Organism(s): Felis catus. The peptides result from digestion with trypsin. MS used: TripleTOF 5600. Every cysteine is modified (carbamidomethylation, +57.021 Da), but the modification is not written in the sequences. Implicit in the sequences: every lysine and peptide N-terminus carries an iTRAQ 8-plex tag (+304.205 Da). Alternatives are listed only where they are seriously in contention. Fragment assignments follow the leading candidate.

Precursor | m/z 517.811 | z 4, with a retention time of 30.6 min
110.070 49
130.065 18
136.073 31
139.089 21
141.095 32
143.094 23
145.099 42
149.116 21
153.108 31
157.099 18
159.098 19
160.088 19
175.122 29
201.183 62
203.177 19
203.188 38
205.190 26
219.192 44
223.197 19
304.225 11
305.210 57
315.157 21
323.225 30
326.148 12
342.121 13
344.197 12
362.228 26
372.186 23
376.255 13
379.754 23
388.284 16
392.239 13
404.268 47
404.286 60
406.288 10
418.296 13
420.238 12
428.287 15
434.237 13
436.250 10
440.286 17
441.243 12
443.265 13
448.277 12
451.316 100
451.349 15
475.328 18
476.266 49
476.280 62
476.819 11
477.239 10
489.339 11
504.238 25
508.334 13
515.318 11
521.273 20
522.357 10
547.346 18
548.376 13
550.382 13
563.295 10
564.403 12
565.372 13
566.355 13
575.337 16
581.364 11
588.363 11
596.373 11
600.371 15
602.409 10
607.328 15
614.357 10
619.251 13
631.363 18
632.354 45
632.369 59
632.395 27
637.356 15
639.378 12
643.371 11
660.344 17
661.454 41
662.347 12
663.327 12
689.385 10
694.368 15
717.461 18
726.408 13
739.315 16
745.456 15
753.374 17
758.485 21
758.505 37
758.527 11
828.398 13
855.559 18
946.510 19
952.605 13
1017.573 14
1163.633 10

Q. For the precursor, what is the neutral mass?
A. With 1.00728 as the proton mass, (m/z − 1.00728) × 4 = 2067.215 Da.

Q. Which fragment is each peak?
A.
- 305.210: intact tag
- 362.228: b1
- 379.754: y4 2+
- 428.287: y5 2+
- 448.277: a2
- 451.316: y1
- 476.280: b2
- 476.819: y6 2+
- 547.346: a3
- 564.403: y2
- 575.337: b3
- 596.373: y9-H2O 2+
- 614.357: b4-H2O
- 632.369: b4
- 661.454: y3
- 745.456: b5
- 758.505: y4
- 855.559: y5
- 946.510: b8
- 952.605: y6
- 1017.573: b9

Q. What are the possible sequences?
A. GNVGIGGSAVPPPPIK, 0.99

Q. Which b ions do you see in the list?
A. b1, b2, b3, b4, b5, b8 and b9.

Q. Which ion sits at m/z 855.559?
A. The ion observed at m/z 855.559 is y5. It represents the last 5 residues (PPPIK), charge 1+.